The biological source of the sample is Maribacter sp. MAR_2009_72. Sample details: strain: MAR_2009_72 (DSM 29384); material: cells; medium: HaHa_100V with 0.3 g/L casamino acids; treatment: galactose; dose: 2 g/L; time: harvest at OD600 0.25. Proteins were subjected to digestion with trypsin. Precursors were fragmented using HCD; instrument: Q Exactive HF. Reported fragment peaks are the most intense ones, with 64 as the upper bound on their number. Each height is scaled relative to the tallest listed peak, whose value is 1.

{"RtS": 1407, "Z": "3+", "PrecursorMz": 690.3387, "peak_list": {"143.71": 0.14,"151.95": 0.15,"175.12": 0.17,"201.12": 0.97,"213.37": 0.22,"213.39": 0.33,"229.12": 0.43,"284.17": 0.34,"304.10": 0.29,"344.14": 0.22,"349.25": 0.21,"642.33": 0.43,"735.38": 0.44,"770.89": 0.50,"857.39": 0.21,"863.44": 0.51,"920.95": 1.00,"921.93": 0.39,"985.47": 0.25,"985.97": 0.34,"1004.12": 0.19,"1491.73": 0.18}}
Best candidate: VEDGQAWVTRPSDSKEHK
Estimated probability: 0.90
Other candidates: none
Calculated mass: 2067.9974 Da; Intensity explained: 69%
Assigned peaks:
- 284.17: y2 +HK
- 642.33: y11++
- 735.38: y12++ +W
- 770.89: y13++ +A
- 863.44: y15++ +GQ
- 920.95: y16++ +D
- 985.47: y17++ +E
- 229.12: b2 +VE
- 344.14: b3 +D
- 201.12: a2
- 985.97: y17++ isotope